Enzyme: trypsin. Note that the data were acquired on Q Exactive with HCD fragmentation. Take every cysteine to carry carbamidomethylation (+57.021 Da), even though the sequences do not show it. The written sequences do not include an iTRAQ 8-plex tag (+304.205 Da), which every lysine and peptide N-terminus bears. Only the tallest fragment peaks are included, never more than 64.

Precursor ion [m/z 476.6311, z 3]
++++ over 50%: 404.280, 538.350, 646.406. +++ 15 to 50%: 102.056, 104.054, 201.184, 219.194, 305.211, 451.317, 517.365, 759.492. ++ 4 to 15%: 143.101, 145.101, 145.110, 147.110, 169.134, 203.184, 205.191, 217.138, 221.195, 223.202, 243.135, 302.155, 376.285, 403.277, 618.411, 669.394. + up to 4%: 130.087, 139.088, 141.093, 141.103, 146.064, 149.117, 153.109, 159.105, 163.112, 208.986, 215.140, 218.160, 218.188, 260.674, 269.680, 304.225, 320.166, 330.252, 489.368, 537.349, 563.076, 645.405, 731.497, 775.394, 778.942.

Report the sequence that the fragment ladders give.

The precursor sits at m/z 476.6311 with charge 3+, so the neutral mass is 1426.871 Da.

y ions: C-terminus first, starting mass water plus a proton (19.018):
y1 451.317: +432.299 = K(+304.21)
y2 538.350: +87.033 = S
y3 669.394: +131.044 = M
Delta mass, final y ion to intact peptide (MH+): 758.48 = a gap of unknown composition

b series (read from the N-terminus; start 1.007, a proton):
b1 404.280: +403.273 = V with the terminal +304.21
b2 517.365: +113.085 = L/I
b3 646.406: +129.041 = E
b4 759.492: +113.086 = L/I
Interval from the last b ion to the full peptide (MH+ less H2O): 650.38 = a gap of unknown composition

The match is VLELMSK (calculated mass 1426.868 Da). Caveat: nothing in these steps tells L from I.

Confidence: fairly high, 95%
Peak labels: {"immonium E": 102.056, "immonium M": 104.054, "LE-CO internal": 215.140, "LE internal": 243.135, "y2-H2O++": 260.674, "y2++": 269.680, "cleaved tag": 305.211, "a1": 376.285, "b1": 404.280, "y1": 451.317, "a2": 489.368, "b2": 517.365, "y2": 538.350, "a3": 618.411, "b3": 646.406, "y3": 669.394, "a4": 731.497, "b4": 759.492}